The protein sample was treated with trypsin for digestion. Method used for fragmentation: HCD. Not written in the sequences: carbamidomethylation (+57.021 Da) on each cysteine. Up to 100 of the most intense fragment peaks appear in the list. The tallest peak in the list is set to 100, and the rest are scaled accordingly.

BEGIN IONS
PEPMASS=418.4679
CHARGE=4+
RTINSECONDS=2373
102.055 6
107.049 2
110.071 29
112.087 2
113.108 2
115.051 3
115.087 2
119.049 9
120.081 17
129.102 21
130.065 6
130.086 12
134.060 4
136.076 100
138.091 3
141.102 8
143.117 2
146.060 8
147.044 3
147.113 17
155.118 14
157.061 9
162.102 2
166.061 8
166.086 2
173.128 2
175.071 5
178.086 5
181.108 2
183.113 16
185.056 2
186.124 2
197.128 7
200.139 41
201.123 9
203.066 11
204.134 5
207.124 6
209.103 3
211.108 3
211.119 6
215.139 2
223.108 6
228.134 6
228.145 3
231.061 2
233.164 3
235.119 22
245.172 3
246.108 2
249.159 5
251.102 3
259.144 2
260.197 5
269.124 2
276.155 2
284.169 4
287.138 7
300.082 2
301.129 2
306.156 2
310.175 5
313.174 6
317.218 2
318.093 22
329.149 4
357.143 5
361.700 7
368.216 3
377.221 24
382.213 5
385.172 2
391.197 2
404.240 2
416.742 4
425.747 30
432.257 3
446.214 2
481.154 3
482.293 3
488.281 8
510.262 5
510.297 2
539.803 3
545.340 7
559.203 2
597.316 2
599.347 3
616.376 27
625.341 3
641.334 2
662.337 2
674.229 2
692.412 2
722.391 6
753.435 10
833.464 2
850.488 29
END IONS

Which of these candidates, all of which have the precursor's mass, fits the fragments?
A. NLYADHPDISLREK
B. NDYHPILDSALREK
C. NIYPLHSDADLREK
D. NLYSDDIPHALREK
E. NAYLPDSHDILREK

It's D: NLYSDDIPHALREK. How many b and y ions match? 7 for A, 5 for B, 6 for C, 15 for D and 4 for E.

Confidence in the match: high, 99%
Peak assignments: 136.08 immonium Y; 200.14 a(2); 425.75 y(7)++; 110.07 immonium H; 850.49 y(7); 616.38 y(5); 377.22 y(6)++; 235.12 internal-PH; 318.09 internal-SDD; 129.10 y(1)-H2O; 147.11 y(1); 130.09 y(1)-NH3; 203.07 internal-SD; 753.44 y(6); 545.34 y(4); 223.11 internal-YS-CO; 228.13 b(2); 102.06 immonium E; 207.12 internal-PH-CO; 175.07 internal-SD-CO; 416.74 y(7)-H2O++; 284.17 y(7)+++; 432.26 y(3); 368.22 y(6)-H2O++; 251.10 internal-YS; 599.35 y(5)-NH3; 209.10 internal-HA; 481.15 internal-YSDD; 482.29 y(8)++; 539.80 y(9)++; 211.11 b(2)-NH3; 833.46 y(7)-NH3; 231.06 internal-DD; 306.16 internal-PHA; 112.09 immonium R-NH3; 300.08 internal-SDD-H2O; 181.11 internal-HA-CO; 391.20 b(3); 597.32 y(10)++; 276.16 y(2); 185.06 internal-SD-H2O